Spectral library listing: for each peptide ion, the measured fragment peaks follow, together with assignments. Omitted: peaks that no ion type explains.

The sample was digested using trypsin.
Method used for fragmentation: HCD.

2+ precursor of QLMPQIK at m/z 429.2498
Mz:101.071; height:21; assignment:a1
Mz:104.053; height:93; assignment:imm. M
Mz:129.102; height:24; assignment:y1-H2O
Mz:130.086; height:22; assignment:y1-NH3
Mz:147.113; height:27; assignment:y1
Mz:198.124; height:8; assignment:int. PQ-CO
Mz:201.105; height:2; assignment:int. MP-CO
Mz:214.155; height:29; assignment:a2
Mz:224.140; height:31; assignment:b2-H2O
Mz:225.124; height:7; assignment:b2-NH3
Mz:226.119; height:70; assignment:int. PQ
Mz:229.101; height:2; assignment:int. MP
Mz:242.151; height:7; assignment:b2
Mz:242.187; height:4; assignment:y2-H2O
Mz:243.158; height:12; assignment:y4++
Mz:260.197; height:27; assignment:y2
Mz:308.676; height:2; assignment:y5++
Mz:339.203; height:25; assignment:int. PQI
Mz:355.180; height:27; assignment:b3-H2O
Mz:356.164; height:3; assignment:b3-NH3
Mz:357.160; height:14; assignment:int. MPQ
Mz:370.245; height:8; assignment:y3-H2O
Mz:371.229; height:14; assignment:y3-NH3
Mz:388.257; height:6; assignment:y3
Mz:420.245; height:21; assignment:precursor-H2O++
Mz:442.249; height:4; assignment:a4
Mz:452.232; height:4; assignment:b4-H2O
Mz:467.299; height:2; assignment:y4-H2O
Mz:468.283; height:2; assignment:y4-NH3
Mz:470.242; height:7; assignment:b4
Mz:485.309; height:100; assignment:y4
Mz:580.292; height:30; assignment:b5-H2O
Mz:616.350; height:28; assignment:y5
Mz:693.374; height:3; assignment:b6-H2O
Mz:729.433; height:3; assignment:y6
Probability: 0.99

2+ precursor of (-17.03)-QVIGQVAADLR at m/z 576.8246
Mz:101.071; height:12; assignment:imm. Q
Mz:115.087; height:25; assignment:int. AA-CO
Mz:143.082; height:13; assignment:int. AA
Mz:143.118; height:3; assignment:int. IG-CO
Mz:158.092; height:4; assignment:y1-NH3
Mz:171.113; height:10; assignment:int. IG
Mz:175.119; height:33; assignment:y1
Mz:183.113; height:14; assignment:a2
Mz:186.087; height:24; assignment:int. GQ
Mz:193.097; height:3; assignment:b2-H2O
Mz:258.109; height:5; assignment:int. AAD
Mz:271.176; height:5; assignment:y2-NH3
Mz:285.157; height:5; assignment:int. GQV
Mz:288.203; height:100; assignment:y2
Mz:296.197; height:8; assignment:a3
Mz:299.172; height:31; assignment:int. IGQ
Mz:324.192; height:26; assignment:b3
Mz:353.218; height:4; assignment:a4
Mz:381.213; height:12; assignment:b4
Mz:398.240; height:10; assignment:int. VIGQ
Mz:403.230; height:9; assignment:y3
Mz:474.267; height:13; assignment:y4
Mz:509.272; height:6; assignment:b5
Mz:545.305; height:89; assignment:y5
Mz:608.341; height:10; assignment:b6
Mz:644.373; height:80; assignment:y6
Mz:755.404; height:5; assignment:y7-NH3
Mz:772.430; height:12; assignment:y7
Mz:812.426; height:13; assignment:y8-NH3
Mz:829.454; height:56; assignment:y8
Probability: 0.99

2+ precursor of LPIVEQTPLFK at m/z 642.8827
Mz:101.071; height:3; assignment:imm. Q
Mz:120.081; height:16; assignment:imm. F
Mz:129.102; height:12; assignment:y1-H2O
Mz:130.086; height:7; assignment:y1-NH3
Mz:147.113; height:13; assignment:y1
Mz:183.149; height:100; assignment:a2
Mz:185.165; height:8; assignment:int. IV-CO
Mz:201.124; height:3; assignment:int. VE-CO
Mz:211.144; height:81; assignment:b2
Mz:213.160; height:4; assignment:int. IV
Mz:229.119; height:4; assignment:int. VE
Mz:240.098; height:2; assignment:int. EQ-H2O
Mz:258.109; height:2; assignment:int. EQ
Mz:276.171; height:4; assignment:y2-H2O
Mz:294.181; height:24; assignment:y2
Mz:306.218; height:2; assignment:b3-H2O
Mz:310.213; height:16; assignment:int. PIV
Mz:312.193; height:2; assignment:int. TPL
Mz:324.228; height:13; assignment:b3
Mz:341.146; height:3; assignment:int. EQT-H2O
Mz:357.177; height:2; assignment:int. VEQ
Mz:358.213; height:5; assignment:y6-H2O++
Mz:359.157; height:2; assignment:int. EQT
Mz:395.303; height:4; assignment:a4
Mz:407.264; height:3; assignment:y3
Mz:423.225; height:2; assignment:y7-NH3++
Mz:423.297; height:5; assignment:b4
Mz:439.256; height:8; assignment:int. PIVE
Mz:458.226; height:3; assignment:int. VEQT
Mz:459.263; height:2; assignment:int. TPLF
Mz:486.307; height:2; assignment:y4-H2O
Mz:504.319; height:58; assignment:y4
Mz:552.338; height:3; assignment:b5
Mz:567.313; height:3; assignment:int. PIVEQ
Mz:586.340; height:29; assignment:y10++
Mz:587.354; height:2; assignment:y5-H2O
Mz:605.367; height:14; assignment:y5
Mz:668.363; height:7; assignment:int. PIVEQT
Mz:680.395; height:2; assignment:b6
Mz:715.414; height:2; assignment:y6-H2O
Mz:733.425; height:12; assignment:y6
Mz:763.436; height:3; assignment:b7-H2O
Mz:781.441; height:4; assignment:b7
Mz:844.457; height:10; assignment:y7-H2O
Mz:862.468; height:44; assignment:y7
Mz:878.500; height:4; assignment:b8
Mz:943.533; height:4; assignment:y8-H2O
Mz:944.509; height:2; assignment:y8-NH3
Mz:961.536; height:92; assignment:y8
Mz:1056.607; height:2; assignment:y9-H2O
Mz:1074.620; height:38; assignment:y9
Mz:1171.673; height:10; assignment:y10
Probability: 0.99

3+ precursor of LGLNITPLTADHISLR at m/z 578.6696
Mz:110.071; height:33; assignment:imm. H
Mz:143.118; height:26; assignment:a2
Mz:171.113; height:38; assignment:b2
Mz:175.119; height:15; assignment:y1
Mz:183.149; height:29; assignment:int. PL-CO
Mz:187.144; height:8; assignment:int. IT-CO
Mz:199.108; height:11; assignment:int. TP
Mz:200.139; height:36; assignment:int. LN-CO
Mz:211.144; height:17; assignment:int. PL
Mz:215.139; height:10; assignment:int. IT
Mz:223.156; height:7; assignment:int. HI-CO
Mz:228.134; height:43; assignment:int. LN
Mz:251.151; height:22; assignment:int. HI
Mz:284.197; height:8; assignment:b3
Mz:285.156; height:25; assignment:int. GLN
Mz:294.181; height:8; assignment:int. ITP-H2O
Mz:312.192; height:13; assignment:int. ITP
Mz:329.182; height:11; assignment:int. NIT
Mz:375.235; height:17; assignment:y3
Mz:398.240; height:16; assignment:b4
Mz:456.749; height:22; assignment:y8++
Mz:488.319; height:15; assignment:y4
Mz:513.291; height:16; assignment:y9++
Mz:552.812; height:16; assignment:y10-H2O++
Mz:561.817; height:87; assignment:y10++
Mz:603.336; height:9; assignment:y11-H2O++
Mz:612.340; height:34; assignment:y11++
Mz:625.378; height:51; assignment:y5
Mz:740.405; height:22; assignment:y6
Mz:811.443; height:33; assignment:y7
Mz:912.490; height:76; assignment:y8
Mz:1025.574; height:28; assignment:y9
Mz:1122.627; height:100; assignment:y10
Mz:1223.675; height:21; assignment:y11
Probability: 0.99

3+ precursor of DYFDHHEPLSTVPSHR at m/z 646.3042
Mz:102.055; height:6; assignment:imm. E
Mz:110.071; height:60; assignment:imm. H
Mz:120.081; height:14; assignment:imm. F
Mz:136.076; height:19; assignment:imm. Y
Mz:158.092; height:5; assignment:y1-NH3
Mz:175.119; height:31; assignment:y1
Mz:183.149; height:12; assignment:int. PL-CO
Mz:211.144; height:6; assignment:int. PL
Mz:248.635; height:17; assignment:y4++
Mz:249.099; height:7; assignment:int. HE-H2O
Mz:251.103; height:46; assignment:a2
Mz:267.109; height:5; assignment:int. HE
Mz:275.126; height:5; assignment:int. HH
Mz:279.098; height:11; assignment:b2
Mz:312.178; height:5; assignment:y2
Mz:399.210; height:8; assignment:y3
Mz:472.681; height:13; assignment:b7++
Mz:479.236; height:10; assignment:y4-NH3
Mz:496.263; height:100; assignment:y4
Mz:521.208; height:32; assignment:b8++
Mz:577.750; height:16; assignment:b9++
Mz:595.333; height:12; assignment:y5
Mz:612.260; height:10; assignment:b10-H2O++
Mz:678.252; height:7; assignment:b5
Mz:696.380; height:18; assignment:y6
Mz:783.412; height:43; assignment:y7
Mz:815.311; height:11; assignment:b6
Mz:821.399; height:4; assignment:y14-NH3++
Mz:896.497; height:7; assignment:y8
Mz:944.354; height:33; assignment:b7
Mz:993.548; height:21; assignment:y9
Mz:1122.594; height:5; assignment:y10
Probability: 0.99

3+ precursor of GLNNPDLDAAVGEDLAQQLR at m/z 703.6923
Mz:101.071; height:11; assignment:imm. Q
Mz:102.055; height:15; assignment:imm. E
Mz:129.102; height:14; assignment:int. VG-CO
Mz:143.118; height:26; assignment:a2
Mz:157.097; height:6; assignment:int. VG
Mz:159.077; height:10; assignment:int. DA-CO
Mz:171.113; height:11; assignment:b2
Mz:175.119; height:40; assignment:y1
Mz:187.072; height:18; assignment:int. DA
Mz:201.124; height:13; assignment:int. DL-CO
Mz:213.087; height:9; assignment:int. PD
Mz:229.094; height:6; assignment:int. NN
Mz:229.118; height:9; assignment:int. DL
Mz:258.108; height:5; assignment:int. DAA
Mz:285.155; height:6; assignment:b3
Mz:288.203; height:15; assignment:y2
Mz:300.155; height:5; assignment:int. LDA
Mz:302.098; height:23; assignment:int. GED
Mz:326.171; height:5; assignment:int. PDL
Mz:399.199; height:7; assignment:b4
Mz:401.167; height:8; assignment:int. VGED
Mz:416.262; height:20; assignment:y3
Mz:441.199; height:16; assignment:int. PDLD
Mz:512.236; height:7; assignment:int. PDLDA
Mz:527.296; height:7; assignment:y4-NH3
Mz:544.321; height:43; assignment:y4
Mz:583.272; height:10; assignment:int. PDLDAA
Mz:594.248; height:5; assignment:b6-NH3
Mz:615.358; height:88; assignment:y5
Mz:707.339; height:6; assignment:b7-NH3
Mz:728.442; height:40; assignment:y6
Mz:839.390; height:9; assignment:b8
Mz:843.469; height:48; assignment:y7
Mz:893.398; height:12; assignment:b9-NH3
Mz:910.427; height:14; assignment:b9
Mz:964.438; height:17; assignment:b10-NH3
Mz:972.512; height:22; assignment:y8
Mz:981.462; height:19; assignment:b10
Mz:1011.524; height:8; assignment:y9-H2O
Mz:1029.533; height:100; assignment:y9
Mz:1080.532; height:5; assignment:b11
Mz:1128.603; height:17; assignment:y10
Mz:1199.634; height:7; assignment:y11
Probability: 0.99